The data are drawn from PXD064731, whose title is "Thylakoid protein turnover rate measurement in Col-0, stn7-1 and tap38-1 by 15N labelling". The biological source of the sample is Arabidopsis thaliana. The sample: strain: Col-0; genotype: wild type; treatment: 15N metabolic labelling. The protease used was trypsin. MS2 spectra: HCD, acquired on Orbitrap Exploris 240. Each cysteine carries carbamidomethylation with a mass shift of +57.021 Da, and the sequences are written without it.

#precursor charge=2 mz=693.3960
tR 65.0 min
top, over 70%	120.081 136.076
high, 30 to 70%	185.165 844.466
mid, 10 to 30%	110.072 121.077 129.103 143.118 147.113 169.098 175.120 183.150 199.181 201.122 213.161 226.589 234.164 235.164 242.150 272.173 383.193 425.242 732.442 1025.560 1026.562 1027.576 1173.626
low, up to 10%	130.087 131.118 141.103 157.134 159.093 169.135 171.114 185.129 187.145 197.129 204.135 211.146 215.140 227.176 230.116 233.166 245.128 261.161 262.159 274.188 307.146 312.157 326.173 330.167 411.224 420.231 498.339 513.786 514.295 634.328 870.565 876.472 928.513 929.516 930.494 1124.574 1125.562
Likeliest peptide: VLDTLPIDVLCK - 99%
Formula: C62H108N14O19S; Calculated mass: 1384.7636 Da; Error: +10.0 ppm; Explained intensity: 19%; Observed mass: 1384.777 Da
Labelled peaks: y7 (844.47); a2 (185.17); y1-H2O (129.10); b2 (213.16); y1 (147.11); y10 (1173.63); y5 (634.33); b4-H2O (411.22); y1-NH3 (130.09); y2 (307.15); y3 (420.23)